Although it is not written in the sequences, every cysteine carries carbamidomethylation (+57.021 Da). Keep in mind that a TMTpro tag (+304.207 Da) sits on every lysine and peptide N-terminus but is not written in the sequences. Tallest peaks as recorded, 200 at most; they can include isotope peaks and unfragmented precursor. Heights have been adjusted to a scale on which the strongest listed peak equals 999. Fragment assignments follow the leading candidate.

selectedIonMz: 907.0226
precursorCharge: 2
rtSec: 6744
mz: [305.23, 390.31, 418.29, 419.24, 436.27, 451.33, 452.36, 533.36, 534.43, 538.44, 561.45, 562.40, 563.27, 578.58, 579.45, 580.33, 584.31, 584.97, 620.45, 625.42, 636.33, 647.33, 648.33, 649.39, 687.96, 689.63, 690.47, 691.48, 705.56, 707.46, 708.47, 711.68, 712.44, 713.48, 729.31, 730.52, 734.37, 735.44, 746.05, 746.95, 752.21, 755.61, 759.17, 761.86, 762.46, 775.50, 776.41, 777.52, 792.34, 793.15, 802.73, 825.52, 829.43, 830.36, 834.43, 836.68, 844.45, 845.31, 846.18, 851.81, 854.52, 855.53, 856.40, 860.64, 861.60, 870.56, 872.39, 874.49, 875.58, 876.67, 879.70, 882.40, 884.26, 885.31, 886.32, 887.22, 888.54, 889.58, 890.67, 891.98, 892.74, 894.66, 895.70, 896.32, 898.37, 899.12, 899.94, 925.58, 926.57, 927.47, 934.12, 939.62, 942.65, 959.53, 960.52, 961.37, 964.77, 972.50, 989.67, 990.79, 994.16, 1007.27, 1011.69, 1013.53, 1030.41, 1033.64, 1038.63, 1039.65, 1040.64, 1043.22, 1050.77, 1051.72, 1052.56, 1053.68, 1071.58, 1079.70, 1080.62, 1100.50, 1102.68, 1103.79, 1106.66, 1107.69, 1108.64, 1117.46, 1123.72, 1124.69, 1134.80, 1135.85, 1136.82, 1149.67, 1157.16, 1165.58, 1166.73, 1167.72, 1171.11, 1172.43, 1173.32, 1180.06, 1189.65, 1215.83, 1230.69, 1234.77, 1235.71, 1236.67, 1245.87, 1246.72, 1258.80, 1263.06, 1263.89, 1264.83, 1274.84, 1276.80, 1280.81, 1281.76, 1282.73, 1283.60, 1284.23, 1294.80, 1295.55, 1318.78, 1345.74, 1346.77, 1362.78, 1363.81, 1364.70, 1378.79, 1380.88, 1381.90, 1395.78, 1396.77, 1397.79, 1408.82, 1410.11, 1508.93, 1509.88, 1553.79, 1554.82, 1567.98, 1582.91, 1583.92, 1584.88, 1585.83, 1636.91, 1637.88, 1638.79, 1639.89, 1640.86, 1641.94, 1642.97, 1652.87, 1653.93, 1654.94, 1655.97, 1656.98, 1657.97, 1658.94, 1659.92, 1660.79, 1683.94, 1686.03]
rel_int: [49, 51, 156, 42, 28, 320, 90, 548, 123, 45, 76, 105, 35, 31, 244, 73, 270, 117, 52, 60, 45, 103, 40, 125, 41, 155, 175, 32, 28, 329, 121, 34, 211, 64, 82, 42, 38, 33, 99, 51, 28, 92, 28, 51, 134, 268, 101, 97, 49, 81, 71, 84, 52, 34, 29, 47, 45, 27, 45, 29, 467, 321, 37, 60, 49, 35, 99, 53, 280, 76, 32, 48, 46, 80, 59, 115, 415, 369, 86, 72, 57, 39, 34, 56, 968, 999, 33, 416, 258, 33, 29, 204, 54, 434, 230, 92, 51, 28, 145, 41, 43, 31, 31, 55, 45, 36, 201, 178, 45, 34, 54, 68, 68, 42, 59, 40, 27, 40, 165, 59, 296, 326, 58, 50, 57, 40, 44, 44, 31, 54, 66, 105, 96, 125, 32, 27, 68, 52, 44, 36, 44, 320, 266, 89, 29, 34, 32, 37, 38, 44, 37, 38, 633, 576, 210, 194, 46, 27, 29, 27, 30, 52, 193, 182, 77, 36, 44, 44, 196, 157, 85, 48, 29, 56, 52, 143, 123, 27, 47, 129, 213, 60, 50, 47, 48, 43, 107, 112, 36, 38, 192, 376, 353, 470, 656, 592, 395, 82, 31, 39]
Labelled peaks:
451.33	y1
579.45	y2
707.46	y3
854.52	y4
925.58	y5
1038.63	y6
1166.73	y7
1280.81	y8
1395.78	y9
418.29	b1
533.36	b2
647.33	b3
775.50	b4
888.54	b5
959.53	b6
1106.66	b7
1234.77	b8
1362.78	b9
562.40	y2-NH3
690.47	y3-NH3
1149.67	y7-NH3
1378.79	y9-NH3
870.56	b5-H2O
1345.74	b9-NH3
390.31	a1
898.37	parent-H2O(2+)
419.24	b1+i
452.36	y1+i
534.43	b2+i
563.27	y2-NH3+i
580.33	y2+i
648.33	b3+i
691.48	y3-NH3+i
708.47	y3+i
776.41	b4+i
855.53	y4+i
926.57	y5+i
960.52	b6+i
1235.71	b8+i
1281.76	y8+i
1363.81	b9+i
1396.77	y9+i
Leading candidate: LDNQLAFQQK (confidence 99%)
Mods: only the fixed ones; Calculated mass: 1812.0391 Da; Explained intensity: 40%; Bond coverage: 9 of 9; From protein: Progesterone-induced-blocking factor 1 (PIBF1, Q8WXW3); Location: 106-115; Taxon: Homo sapiens; Residues the ladder does not order: none

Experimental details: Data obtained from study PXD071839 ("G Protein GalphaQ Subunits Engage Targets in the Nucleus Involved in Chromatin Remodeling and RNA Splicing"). Organism(s): Homo sapiens. The protein sample was treated with trypsin for digestion. Mass spectrometer: Orbitrap Fusion. Fragmentation method: CID. MS2 resolution: low (0.5 m/z tolerance).